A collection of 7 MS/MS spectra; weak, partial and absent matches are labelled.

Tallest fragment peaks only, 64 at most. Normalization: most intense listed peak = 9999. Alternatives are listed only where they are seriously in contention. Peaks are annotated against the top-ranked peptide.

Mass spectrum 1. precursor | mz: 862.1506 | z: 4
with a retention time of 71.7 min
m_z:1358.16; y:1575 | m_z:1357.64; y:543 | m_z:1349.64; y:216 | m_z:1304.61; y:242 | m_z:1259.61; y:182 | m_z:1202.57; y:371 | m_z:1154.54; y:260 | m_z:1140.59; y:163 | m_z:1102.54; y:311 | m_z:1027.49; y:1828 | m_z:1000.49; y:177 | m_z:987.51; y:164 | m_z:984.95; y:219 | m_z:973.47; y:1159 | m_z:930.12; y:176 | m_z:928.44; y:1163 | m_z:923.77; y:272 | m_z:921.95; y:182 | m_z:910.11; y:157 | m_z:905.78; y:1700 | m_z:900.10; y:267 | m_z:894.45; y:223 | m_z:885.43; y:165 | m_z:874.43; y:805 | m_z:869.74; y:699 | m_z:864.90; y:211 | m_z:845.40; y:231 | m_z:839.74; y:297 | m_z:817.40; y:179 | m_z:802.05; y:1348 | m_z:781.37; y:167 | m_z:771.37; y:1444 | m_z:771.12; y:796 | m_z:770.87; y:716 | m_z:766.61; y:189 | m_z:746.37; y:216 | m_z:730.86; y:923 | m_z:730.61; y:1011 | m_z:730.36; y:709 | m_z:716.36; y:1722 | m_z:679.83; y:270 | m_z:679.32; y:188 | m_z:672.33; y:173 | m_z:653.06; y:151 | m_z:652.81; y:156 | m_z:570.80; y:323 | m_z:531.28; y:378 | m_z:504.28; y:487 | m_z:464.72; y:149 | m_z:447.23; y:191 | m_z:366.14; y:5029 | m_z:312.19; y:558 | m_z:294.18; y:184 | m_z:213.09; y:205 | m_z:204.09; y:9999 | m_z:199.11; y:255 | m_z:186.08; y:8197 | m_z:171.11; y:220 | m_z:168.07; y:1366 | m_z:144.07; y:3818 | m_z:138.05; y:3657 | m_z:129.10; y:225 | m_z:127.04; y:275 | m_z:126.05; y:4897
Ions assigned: none
Sequence: no confident match

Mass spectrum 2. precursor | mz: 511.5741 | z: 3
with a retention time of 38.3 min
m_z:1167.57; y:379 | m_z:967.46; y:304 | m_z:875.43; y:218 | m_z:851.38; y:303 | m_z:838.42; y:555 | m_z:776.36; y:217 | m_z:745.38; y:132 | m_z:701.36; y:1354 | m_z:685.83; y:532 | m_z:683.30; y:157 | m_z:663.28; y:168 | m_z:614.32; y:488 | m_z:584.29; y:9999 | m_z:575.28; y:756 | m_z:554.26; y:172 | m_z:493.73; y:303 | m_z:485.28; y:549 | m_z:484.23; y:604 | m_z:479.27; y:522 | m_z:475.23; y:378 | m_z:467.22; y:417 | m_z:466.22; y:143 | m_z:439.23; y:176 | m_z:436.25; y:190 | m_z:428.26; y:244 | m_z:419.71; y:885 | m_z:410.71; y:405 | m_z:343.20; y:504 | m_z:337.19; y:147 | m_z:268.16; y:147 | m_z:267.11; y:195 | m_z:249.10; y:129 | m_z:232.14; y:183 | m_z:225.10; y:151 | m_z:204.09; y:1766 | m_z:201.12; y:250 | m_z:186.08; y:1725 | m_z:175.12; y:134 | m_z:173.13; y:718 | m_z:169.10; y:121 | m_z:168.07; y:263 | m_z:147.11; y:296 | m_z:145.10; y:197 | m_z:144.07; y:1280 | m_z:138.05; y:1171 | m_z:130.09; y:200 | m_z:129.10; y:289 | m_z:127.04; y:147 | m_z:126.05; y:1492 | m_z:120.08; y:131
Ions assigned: y1 +R at 175.12, y2 +G at 232.14, y4 +PV at 428.26, y5 +G at 485.28, y6 +E at 614.32, y7 +S at 701.36, y8 +H at 838.42, y8++ at 419.71, y9 +E at 967.46, y9++ at 484.23, b2 +SL at 201.12, b4 +EH at 467.22, b5 +S at 554.26, b6 +E at 683.30, y8-H2O++ at 410.71, y9-H2O++ at 475.23, a2 at 173.13, a4 at 439.23, HexNAc fragment oxonium at 138.05, HexNAc fragment oxonium at 144.07, HexNAc-2H2O oxonium at 168.07, HexNAc-H2O oxonium at 186.08, HexNAc oxonium at 204.09, Y0++ at 584.29, Y1++ at 685.83, Y0 at 1167.57, internal HS at 225.10, internal EH-H2O at 249.10, internal EH at 267.11
Sequence: SLEHSEGPVGR and O-linked sugar of composition HexNAc1Hex1 (+365.132 Da), position not fixed by the fragments 90%

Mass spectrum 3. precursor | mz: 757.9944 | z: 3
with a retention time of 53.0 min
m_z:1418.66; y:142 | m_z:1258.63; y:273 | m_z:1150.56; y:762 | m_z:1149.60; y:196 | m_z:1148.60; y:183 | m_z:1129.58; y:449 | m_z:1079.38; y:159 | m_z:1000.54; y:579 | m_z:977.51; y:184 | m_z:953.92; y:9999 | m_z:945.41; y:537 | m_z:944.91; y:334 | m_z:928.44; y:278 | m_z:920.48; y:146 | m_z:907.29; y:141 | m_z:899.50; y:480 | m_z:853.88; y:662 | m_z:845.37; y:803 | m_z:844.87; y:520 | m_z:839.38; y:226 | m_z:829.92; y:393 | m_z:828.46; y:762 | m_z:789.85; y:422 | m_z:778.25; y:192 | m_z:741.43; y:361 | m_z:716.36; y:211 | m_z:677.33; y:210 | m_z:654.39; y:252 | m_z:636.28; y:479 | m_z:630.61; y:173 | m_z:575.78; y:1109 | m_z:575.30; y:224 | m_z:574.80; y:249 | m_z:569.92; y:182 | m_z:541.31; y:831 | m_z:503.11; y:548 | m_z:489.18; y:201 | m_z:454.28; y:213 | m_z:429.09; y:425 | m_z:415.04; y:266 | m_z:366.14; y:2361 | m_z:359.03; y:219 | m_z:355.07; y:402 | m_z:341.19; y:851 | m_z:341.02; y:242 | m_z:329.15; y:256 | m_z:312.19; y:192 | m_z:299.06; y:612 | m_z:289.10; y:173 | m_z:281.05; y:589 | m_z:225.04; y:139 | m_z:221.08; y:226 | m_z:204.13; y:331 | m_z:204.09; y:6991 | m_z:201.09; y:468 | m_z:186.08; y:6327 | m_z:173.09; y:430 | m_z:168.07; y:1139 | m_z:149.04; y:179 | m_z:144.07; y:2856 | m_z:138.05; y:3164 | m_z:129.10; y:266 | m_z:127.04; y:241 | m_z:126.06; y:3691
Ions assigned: y2 +GK at 204.13, y3 +H at 341.19, y4 +L at 454.28, y5 +S at 541.31, y6 +I at 654.39, y7 +S at 741.43, y8 +S at 828.46, y9 +A at 899.50, y10 +T at 1000.54, y11 +E at 1129.58, y12 +E at 1258.63, y13 +C(cam) at 1418.66, y14++ +C(cam) at 789.85, y15++ +Q at 853.88, b2 +AE at 201.09, b3 +Q at 329.15, b4 +C(cam) at 489.18, b6 +C(cam)E at 778.25, b7 +E at 907.29, b9 +TA at 1079.38, y1-H2O at 129.10, y15-H2O++ at 844.87, y15-NH3++ at 845.37, a2 at 173.09, HexNAc fragment oxonium at 138.05, HexNAc fragment oxonium at 144.07, HexNAc-2H2O oxonium at 168.07, HexNAc-H2O oxonium at 186.08, HexNAc oxonium at 204.09, HexHexNAc oxonium at 366.14, Y0+++ at 636.28, Y0++ at 953.92, internal QC(cam) at 289.10
Sequence: AEQC(cam)C(cam)EETASSISLHGK, carrying O-linked sugar of composition HexNAc1Hex1 (+365.132 Da) at an undetermined site 90%

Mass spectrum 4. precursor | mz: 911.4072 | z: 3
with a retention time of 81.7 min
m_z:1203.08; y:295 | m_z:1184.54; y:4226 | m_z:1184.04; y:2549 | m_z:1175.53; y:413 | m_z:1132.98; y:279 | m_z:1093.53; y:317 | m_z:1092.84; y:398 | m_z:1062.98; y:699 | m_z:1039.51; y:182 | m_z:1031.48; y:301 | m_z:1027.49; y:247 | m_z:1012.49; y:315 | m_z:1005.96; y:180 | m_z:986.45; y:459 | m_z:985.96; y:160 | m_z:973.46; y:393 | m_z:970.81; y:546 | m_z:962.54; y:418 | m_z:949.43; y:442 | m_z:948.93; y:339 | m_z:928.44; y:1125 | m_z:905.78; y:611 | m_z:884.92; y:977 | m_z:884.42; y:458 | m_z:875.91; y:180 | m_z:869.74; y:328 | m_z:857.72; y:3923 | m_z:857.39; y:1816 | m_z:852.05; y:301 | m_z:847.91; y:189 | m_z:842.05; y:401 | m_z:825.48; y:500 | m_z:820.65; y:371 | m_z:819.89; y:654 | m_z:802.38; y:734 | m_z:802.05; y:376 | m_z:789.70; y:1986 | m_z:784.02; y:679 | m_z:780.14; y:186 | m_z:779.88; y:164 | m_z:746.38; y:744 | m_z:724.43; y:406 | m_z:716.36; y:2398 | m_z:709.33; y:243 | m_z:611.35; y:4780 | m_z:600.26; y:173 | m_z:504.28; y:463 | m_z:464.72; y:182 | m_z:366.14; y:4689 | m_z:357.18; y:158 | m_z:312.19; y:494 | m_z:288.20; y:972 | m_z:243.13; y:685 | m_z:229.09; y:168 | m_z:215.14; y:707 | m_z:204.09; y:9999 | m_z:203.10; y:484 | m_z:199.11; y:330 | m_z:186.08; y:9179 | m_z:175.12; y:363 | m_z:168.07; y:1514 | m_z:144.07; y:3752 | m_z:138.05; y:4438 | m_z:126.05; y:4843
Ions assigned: y1 +R at 175.12, y2 +L at 288.20, y5 +PPE at 611.35, y6 +I at 724.43, y7 +T at 825.48, y8 +H at 962.54, y13++ at 746.38, y14++ +M(ox) at 819.89, y15++ +E at 884.42, y16++ +E at 948.93, y17++ +N at 1005.96, y18++ +N at 1062.98, b2 +LE at 243.13, b3 +N at 357.18, b5 +NE at 600.26, a2 at 215.14, HexNAc fragment oxonium at 138.05, HexNAc fragment oxonium at 144.07, HexNAc-2H2O oxonium at 168.07, HexNAc-H2O oxonium at 186.08, HexNAc oxonium at 204.09, HexHexNAc oxonium at 366.14, Y0+++ at 789.70, Y1+++ at 857.39, Y0++ at 1184.04, internal NN at 229.09, internal TIP at 312.19, Y1+++ M+1 at 857.72, y16++ M+1 at 949.43, Y0++ M+1 at 1184.54
Sequence: LENNEEM(ox)GDEEVHT(O-HexNAc1Hex1)IPPELR 90%
Monoisotopic mass: 2731.2018 Da
Explained intensity: 76%
Bonds covered: 12 of 19

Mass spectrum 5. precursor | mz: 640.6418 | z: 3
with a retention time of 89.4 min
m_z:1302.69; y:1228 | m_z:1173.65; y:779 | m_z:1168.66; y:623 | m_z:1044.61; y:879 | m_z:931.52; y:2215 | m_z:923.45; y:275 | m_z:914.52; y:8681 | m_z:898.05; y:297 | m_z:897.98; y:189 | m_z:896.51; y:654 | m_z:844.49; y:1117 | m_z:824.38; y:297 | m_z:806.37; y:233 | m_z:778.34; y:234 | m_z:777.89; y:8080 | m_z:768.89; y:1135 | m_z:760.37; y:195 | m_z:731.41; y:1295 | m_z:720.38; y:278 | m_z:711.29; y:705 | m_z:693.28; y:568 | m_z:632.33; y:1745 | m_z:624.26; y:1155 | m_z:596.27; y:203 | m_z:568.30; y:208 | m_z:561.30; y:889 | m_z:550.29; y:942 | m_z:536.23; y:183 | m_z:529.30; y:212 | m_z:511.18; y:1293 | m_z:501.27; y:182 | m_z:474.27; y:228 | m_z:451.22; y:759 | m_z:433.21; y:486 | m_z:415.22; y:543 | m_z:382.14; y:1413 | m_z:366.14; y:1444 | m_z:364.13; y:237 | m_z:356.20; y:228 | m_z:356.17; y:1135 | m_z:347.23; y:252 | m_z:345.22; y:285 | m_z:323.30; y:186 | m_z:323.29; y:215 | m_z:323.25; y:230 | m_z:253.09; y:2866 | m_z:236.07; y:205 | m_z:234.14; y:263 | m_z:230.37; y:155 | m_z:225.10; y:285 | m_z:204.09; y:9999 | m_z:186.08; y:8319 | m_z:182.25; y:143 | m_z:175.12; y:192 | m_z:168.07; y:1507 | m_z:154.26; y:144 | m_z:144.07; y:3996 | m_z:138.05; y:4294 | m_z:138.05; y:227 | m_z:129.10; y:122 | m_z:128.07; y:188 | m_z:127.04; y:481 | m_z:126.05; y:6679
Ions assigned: y1 +R at 175.12, y3 +AV at 345.22, y4 +E at 474.27, y5 +S at 561.30, y6 +A at 632.33, y7 +V at 731.41, y8 +L at 844.49, y9 +S at 931.52, y10 +L at 1044.61, y11 +E at 1173.65, y12 +E at 1302.69, y13++ +H at 720.38, b2 +DH at 253.09, b3 +E at 382.14, b4 +E at 511.18, b5 +L at 624.26, b6 +S at 711.29, b7 +L at 824.38, b8 +V at 923.45, b3-H2O at 364.13, b6-H2O at 693.28, b7-H2O at 806.37, a2 at 225.10, a5 at 596.27, HexNAc fragment oxonium at 138.05, HexNAc fragment oxonium at 144.07, HexNAc-2H2O oxonium at 168.07, HexNAc-H2O oxonium at 186.08, HexNAc oxonium at 204.09, HexHexNAc oxonium at 366.14, Y0++ at 777.89
Sequence: DHEELSLVASEAVR with O-linked sugar of composition HexNAc1Hex1 (+365.132 Da); the site is not settled 90%

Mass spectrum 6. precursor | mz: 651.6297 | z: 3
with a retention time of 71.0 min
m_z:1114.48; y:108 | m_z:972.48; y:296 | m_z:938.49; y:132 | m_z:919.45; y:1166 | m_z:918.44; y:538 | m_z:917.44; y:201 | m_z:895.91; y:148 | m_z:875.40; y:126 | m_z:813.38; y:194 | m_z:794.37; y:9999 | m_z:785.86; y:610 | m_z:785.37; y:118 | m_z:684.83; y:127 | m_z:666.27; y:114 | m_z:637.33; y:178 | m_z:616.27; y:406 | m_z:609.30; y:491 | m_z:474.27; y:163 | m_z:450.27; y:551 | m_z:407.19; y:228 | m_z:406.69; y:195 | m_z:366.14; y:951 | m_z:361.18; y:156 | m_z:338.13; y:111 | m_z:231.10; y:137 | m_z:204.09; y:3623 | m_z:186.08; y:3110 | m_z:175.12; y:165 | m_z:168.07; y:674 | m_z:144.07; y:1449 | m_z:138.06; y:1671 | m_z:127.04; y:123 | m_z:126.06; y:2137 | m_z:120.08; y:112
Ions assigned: y1 +R at 175.12, y3 +GE at 361.18, y4 +L at 474.27, y5 +Y at 637.33, y8 +STF at 972.48, b5 at 616.27, b9 at 1114.48, HexNAc fragment oxonium at 138.06, HexNAc fragment oxonium at 144.07, HexNAc-2H2O oxonium at 168.07, HexNAc-H2O oxonium at 186.08, HexNAc oxonium at 204.09, HexHexNAc oxonium at 366.14, Y0++ at 794.37, Y1++ at 895.91, F immonium at 120.08
Sequence: RQSEDSTFYLGER with O-linked sugar of composition HexNAc1Hex1 (+365.132 Da) (unlocalised) 90%

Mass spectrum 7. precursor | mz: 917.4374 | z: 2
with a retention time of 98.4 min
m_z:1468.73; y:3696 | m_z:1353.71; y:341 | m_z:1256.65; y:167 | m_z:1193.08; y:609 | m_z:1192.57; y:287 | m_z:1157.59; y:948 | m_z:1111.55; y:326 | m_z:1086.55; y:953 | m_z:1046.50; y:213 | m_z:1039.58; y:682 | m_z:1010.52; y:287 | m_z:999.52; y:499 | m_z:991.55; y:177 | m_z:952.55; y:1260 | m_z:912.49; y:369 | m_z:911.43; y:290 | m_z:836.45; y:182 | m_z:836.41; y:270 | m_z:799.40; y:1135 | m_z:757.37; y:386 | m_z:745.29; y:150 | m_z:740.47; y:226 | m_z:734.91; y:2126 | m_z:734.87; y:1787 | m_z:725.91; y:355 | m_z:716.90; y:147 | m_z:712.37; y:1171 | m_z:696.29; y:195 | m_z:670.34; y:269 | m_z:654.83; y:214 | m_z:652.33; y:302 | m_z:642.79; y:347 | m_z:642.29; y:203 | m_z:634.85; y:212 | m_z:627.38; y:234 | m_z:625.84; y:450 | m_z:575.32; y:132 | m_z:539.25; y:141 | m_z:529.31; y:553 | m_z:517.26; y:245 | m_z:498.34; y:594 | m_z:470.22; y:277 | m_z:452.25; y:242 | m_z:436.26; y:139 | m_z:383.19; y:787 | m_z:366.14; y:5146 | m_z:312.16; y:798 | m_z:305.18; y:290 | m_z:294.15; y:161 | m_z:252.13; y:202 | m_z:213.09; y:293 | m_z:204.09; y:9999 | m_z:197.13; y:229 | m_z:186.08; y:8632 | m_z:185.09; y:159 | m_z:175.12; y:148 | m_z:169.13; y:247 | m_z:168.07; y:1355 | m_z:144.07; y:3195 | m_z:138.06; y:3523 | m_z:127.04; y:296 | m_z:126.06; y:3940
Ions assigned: y3 +GTK at 305.18, y4 +F at 452.25, y6 +PY at 712.37, y7 +S at 799.40, y8 +L at 912.49, y9 +S at 999.52, y10 +S at 1086.55, y11 +A at 1157.59, y12 +V at 1256.65, y13 +P at 1353.71, b2 +DP at 213.09, b3 +V at 312.16, b4 +A at 383.19, b5 +S at 470.22, b7 +SL at 670.34, b8 +S at 757.37, b3-H2O at 294.15, b6-H2O at 539.25, b7-H2O at 652.33, a2 at 185.09, HexNAc fragment oxonium at 138.06, HexNAc fragment oxonium at 144.07, HexNAc-2H2O oxonium at 168.07, HexNAc-H2O oxonium at 186.08, HexNAc oxonium at 204.09, HexHexNAc oxonium at 366.14, Y0++ at 734.87, Y0 at 1468.73, internal PV-CO at 169.13, internal PV at 197.13
Sequence: DPVASSLSPYFGTK plus O-linked sugar of composition HexNAc1Hex1 (+365.132 Da), site not determined 90%

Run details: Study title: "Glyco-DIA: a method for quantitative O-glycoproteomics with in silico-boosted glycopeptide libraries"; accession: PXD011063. The sample derives from Homo sapiens. Sample conditions: material: serum; depletion: top 12 abundant proteins depleted; extract: Jacalin lectin enrichment (T/Tn glycopeptides), high-pH fractionated. The digesting enzyme was trypsin. The peptide ions were fragmented by HCD; the mass spectrometer was Orbitrap Fusion.